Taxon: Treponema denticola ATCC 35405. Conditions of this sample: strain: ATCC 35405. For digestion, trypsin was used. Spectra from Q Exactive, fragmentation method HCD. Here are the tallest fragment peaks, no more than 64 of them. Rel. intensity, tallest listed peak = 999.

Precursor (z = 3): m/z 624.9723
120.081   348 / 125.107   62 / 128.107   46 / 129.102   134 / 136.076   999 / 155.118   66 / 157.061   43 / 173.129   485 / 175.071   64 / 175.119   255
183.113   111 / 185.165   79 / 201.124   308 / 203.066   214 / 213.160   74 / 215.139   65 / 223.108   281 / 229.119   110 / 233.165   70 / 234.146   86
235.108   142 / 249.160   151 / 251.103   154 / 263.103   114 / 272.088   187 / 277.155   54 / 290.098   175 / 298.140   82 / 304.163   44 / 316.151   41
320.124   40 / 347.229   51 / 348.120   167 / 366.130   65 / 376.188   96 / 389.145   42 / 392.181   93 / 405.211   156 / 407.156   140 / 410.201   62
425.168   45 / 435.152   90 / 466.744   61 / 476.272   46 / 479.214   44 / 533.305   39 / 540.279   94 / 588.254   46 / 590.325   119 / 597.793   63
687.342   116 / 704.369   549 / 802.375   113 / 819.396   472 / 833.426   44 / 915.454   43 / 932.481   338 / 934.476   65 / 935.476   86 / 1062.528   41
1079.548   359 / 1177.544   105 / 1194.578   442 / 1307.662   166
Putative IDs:
* LSDSYLDFLDNGKTER	99%
Formula: C81H125N21O30 | Theoretical neutral mass: 1871.8901 Da | Error: +2.6 ppm | Explained intensity: 85% | Backbone bonds with an ion: 13 of 15 | Species: Treponema denticola
Fragment matches: F immonium 120.081, Y immonium 136.076, a2 173.129, int. SD-CO 175.071, y1 175.119, b2-H2O 183.113, b2 201.124, int. SD 203.066, int. SY-CO 223.108, int. LD 229.119, int. DF-CO 235.108, int. YL-CO 249.160, int. SY 251.103, int. DF 263.103, int. SDS-H2O 272.088, int. YL 277.155, int. SDS 290.098, b3-H2O 298.140, y2 304.163, b3 316.151, int. DSY-H2O 348.120, int. DSY 366.130, int. LDF 376.188, int. YLD 392.181, y3 405.211, y7++ 410.201, y8++ 466.744, int. DSYL 479.214, y4 533.305, y9++ 540.279, y5 590.325, y10++ 597.793, y6-NH3 687.342, y6 704.369, y7-NH3 802.375, y7 819.396, y8-NH3 915.454, y8 932.481, y9-NH3 1062.528, y9 1079.548, y10-NH3 1177.544, y10 1194.578, y11 1307.662